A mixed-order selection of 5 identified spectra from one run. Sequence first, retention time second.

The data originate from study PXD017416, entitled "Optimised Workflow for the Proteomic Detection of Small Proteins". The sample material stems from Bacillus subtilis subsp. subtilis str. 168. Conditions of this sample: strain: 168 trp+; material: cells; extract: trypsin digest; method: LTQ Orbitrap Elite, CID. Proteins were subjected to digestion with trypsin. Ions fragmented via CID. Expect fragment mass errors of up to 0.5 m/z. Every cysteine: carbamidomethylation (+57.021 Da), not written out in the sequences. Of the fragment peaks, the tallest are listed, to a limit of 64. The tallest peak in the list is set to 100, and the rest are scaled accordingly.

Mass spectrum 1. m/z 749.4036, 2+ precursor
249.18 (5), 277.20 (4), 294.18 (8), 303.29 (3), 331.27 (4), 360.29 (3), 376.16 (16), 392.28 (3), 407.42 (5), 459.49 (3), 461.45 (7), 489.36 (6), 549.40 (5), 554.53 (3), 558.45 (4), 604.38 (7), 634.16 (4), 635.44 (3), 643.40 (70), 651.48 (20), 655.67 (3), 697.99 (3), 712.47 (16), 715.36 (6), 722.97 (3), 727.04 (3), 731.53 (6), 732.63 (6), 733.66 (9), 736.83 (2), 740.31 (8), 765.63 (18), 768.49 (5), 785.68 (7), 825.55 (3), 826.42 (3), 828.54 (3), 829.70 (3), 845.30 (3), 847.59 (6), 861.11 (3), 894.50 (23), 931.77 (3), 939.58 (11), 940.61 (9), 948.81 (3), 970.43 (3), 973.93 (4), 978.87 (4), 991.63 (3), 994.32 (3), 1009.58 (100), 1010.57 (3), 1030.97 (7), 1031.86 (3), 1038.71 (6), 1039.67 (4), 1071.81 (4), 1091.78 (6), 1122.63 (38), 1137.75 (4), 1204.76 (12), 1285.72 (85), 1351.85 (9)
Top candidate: IVYIDENPFLFK (0.99)
What each peak is: 294.18 [y_2]; 407.42 [y_3]; 554.53 [y_4]; 651.48 [y_5]; 765.63 [y_6]; 894.50 [y_7]; 1009.58 [y_8]; 1122.63 [y_9]; 1285.72 [y_10]; 643.40 [y_10²⁺]; 376.16 [b_3]; 489.36 [b_4]; 604.38 [b_5]; 733.66 [b_6]; 847.59 [b_7]; 1091.78 [b_9]; 1204.76 [b_10]; 1351.85 [b_11]; 277.20 [y_2-NH3]; 991.63 [y_8-H2O]; 715.36 [b_6-H2O]; 461.45 [a_4]; 1010.57 [y_8 isotope]
Retention time: 124.1 min

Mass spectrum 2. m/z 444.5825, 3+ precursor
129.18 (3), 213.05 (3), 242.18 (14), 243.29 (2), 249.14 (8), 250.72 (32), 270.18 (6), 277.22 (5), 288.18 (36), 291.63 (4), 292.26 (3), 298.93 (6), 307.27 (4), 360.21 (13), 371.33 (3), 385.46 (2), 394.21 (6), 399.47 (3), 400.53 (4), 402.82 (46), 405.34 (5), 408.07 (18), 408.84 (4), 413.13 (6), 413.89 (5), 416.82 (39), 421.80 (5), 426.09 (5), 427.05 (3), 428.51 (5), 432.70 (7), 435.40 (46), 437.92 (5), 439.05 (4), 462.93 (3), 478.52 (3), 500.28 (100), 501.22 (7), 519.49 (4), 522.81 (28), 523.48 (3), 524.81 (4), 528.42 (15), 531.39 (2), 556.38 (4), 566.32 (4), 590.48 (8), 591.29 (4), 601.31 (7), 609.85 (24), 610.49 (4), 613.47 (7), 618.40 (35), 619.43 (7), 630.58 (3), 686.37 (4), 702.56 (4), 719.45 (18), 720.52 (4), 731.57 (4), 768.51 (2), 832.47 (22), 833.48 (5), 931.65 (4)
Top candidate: IYKGEQLPDLR (0.99)
What each peak is: 288.18 [y_2]; 500.28 [y_4]; 250.72 [y_4²⁺]; 613.47 [y_5]; 307.27 [y_5²⁺]; 371.33 [y_6²⁺]; 435.40 [y_7²⁺]; 528.42 [y_9²⁺]; 609.85 [y_10²⁺]; 277.22 [b_2]; 405.34 [b_3]; 719.45 [b_6]; 360.21 [b_6²⁺]; 832.47 [b_7]; 416.82 [b_7²⁺]; 522.81 [b_9²⁺]; 270.18 [y_2-H2O]; 249.14 [a_2]; 408.07 [b_7-H2O²⁺ or b_7-NH3²⁺]; 501.22 [y_4 isotope]; 720.52 [b_6 isotope]; 833.48 [b_7 isotope]
Retention time: 53.0 min

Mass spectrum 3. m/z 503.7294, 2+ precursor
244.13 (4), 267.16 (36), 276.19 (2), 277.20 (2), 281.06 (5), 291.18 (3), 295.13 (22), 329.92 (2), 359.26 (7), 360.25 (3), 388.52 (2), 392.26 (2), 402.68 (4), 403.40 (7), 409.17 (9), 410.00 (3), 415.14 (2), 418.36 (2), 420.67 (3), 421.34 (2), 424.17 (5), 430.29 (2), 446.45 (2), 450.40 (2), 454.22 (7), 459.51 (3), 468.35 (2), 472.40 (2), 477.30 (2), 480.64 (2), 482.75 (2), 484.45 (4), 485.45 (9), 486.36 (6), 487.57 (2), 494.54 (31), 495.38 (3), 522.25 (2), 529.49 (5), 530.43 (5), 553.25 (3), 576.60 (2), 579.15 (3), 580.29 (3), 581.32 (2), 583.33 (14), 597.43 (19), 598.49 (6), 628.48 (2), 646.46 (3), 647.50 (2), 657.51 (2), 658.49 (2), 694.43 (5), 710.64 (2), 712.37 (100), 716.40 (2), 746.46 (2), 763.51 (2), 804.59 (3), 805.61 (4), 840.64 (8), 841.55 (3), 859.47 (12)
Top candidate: FFEEYSGK (0.99)
What each peak is: 291.18 [y_3]; 454.22 [y_4]; 583.33 [y_5]; 712.37 [y_6]; 859.47 [y_7]; 295.13 [b_2]; 424.17 [b_3]; 553.25 [b_4]; 277.20 [b_2-H2O]; 267.16 [a_2]; 494.54 [parent-H2O²⁺]
Retention time: 57.5 min

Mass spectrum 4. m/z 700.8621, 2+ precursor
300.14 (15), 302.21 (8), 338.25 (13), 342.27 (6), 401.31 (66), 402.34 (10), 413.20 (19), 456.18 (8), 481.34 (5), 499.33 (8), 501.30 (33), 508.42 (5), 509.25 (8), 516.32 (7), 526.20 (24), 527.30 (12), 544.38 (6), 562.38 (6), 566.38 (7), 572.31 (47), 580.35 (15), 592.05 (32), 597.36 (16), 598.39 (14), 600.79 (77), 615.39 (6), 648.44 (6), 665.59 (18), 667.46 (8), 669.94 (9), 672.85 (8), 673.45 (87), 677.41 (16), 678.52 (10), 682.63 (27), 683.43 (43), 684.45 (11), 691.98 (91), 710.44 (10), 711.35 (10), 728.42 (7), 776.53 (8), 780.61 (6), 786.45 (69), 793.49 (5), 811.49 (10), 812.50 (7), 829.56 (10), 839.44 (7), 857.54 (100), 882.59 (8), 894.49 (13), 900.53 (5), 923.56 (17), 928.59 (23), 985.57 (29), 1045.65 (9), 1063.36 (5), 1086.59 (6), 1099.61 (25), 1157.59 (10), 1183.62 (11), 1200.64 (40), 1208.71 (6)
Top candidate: TVTNGAALTAYYR (0.99)
What each peak is: 338.25 [y_2]; 501.30 [y_3]; 572.31 [y_4]; 673.45 [y_5]; 786.45 [y_6]; 857.54 [y_7]; 928.59 [y_8]; 985.57 [y_9]; 1099.61 [y_10]; 1200.64 [y_11]; 600.79 [y_11²⁺]; 302.21 [b_3]; 544.38 [b_6]; 615.39 [b_7]; 728.42 [b_8]; 829.56 [b_9]; 900.53 [b_10]; 839.44 [y_7-H2O]; 1183.62 [y_11-NH3]; 592.05 [y_11-H2O²⁺]; 456.18 [b_5-NH3]; 597.36 [b_7-H2O]; 710.44 [b_8-H2O]; 811.49 [b_9-H2O]; 882.59 [b_10-H2O]; 1045.65 [b_11-H2O]; 1208.71 [b_12-H2O]; 516.32 [a_6]; 691.98 [parent-H2O²⁺]
Retention time: 60.6 min

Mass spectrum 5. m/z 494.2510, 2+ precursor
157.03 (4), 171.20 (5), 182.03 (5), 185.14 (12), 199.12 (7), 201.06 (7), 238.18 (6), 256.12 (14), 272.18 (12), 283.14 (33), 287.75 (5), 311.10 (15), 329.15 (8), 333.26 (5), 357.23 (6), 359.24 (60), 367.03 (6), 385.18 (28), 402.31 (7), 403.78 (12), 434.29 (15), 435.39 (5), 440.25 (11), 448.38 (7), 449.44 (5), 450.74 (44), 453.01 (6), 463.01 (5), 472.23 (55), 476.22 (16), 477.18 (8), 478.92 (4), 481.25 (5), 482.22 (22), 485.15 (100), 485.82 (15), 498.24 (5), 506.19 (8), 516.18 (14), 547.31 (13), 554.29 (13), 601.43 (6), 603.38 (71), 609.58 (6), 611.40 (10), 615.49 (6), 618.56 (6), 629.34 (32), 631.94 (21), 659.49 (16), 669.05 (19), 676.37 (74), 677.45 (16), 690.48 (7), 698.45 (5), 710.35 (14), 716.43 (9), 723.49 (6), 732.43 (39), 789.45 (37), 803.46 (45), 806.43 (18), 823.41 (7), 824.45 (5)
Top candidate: SPAEMLSPR (0.99)
What each peak is: 272.18 [y_2]; 359.24 [y_3]; 472.23 [y_4]; 603.38 [y_5]; 732.43 [y_6]; 803.46 [y_7]; 402.31 [y_7²⁺]; 450.74 [y_8²⁺]; 185.14 [b_2]; 256.12 [b_3]; 385.18 [b_4]; 516.18 [b_5]; 629.34 [b_6]; 716.43 [b_7]; 238.18 [b_3-H2O]; 498.24 [b_5-H2O]; 611.40 [b_6-H2O]; 698.45 [b_7-H2O]; 357.23 [a_4]; 485.15 [parent-H2O²⁺]
Retention time: 46.5 min